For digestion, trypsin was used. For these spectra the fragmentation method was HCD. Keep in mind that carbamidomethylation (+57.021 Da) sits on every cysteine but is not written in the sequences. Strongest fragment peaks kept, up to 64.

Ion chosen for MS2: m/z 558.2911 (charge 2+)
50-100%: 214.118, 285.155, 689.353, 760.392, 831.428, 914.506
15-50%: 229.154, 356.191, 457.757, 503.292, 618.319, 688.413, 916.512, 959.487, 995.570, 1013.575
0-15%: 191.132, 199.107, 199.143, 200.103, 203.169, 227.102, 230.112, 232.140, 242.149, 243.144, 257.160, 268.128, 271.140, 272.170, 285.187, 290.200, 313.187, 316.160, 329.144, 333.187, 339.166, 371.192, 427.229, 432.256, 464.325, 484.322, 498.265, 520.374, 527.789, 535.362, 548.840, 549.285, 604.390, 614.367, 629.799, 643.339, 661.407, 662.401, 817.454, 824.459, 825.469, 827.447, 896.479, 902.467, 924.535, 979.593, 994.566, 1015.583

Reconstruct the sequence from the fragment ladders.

The precursor, m/z 558.2911 with charge state 2+, has neutral mass 1114.568 Da.

y series, C-terminal end first, starting from the mass of water plus a proton (19.018):
y2 232.140: +213.122 = a gap consistent with G + R, or N + V
y3 333.187: +101.047 = T
y4 432.256: +99.069 = V
y5 503.292: +71.036 = A
y6 618.319: +115.027 = D
y7 689.353: +71.034 = A
y8 760.392: +71.039 = A
y9 831.428: +71.036 = A
y10 902.467: +71.039 = A
y11 959.487: +57.020 = G
Subtract the last y ion from the whole peptide (MH+): 156.09 = a gap consistent with R, or G + V

b fragments, read from the N-terminus, starting with one proton (1.007):
b2 214.118: +213.111 = a gap consistent with G + R, or N + V
b3 285.155: +71.037 = A
b4 356.191: +71.036 = A
b5 427.229: +71.038 = A
b6 498.265: +71.036 = A

Combined: [156.09]GAAAADAVT[213.122]. These steps give only the mass of each gap.

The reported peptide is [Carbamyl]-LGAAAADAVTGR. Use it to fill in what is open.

156.09 = [Carbamyl]-L (calculated 156.090)
213.122 = GR (calculated 213.123)
Whole peptide: calculated 1114.573 Da, measured 1114.568.

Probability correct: 99%
Ions assigned: 200.103 internal-GAA | 214.118 b2+ | 232.140 y2+ | 257.160 a3+ | 271.140 internal-GAAA | 285.155 b3+ | 316.160 y3-NH3+ | 329.144 internal-AAAD | 333.187 y3+ | 356.191 b4+ | 427.229 b5+ | 432.256 y4+ | 498.265 b6+ | 503.292 y5+ | 549.285 prec-H2O++ | 618.319 y6+ | 689.353 y7+ | 760.392 y8+ | 831.428 y9+ | 902.467 y10+ | 959.487 y11+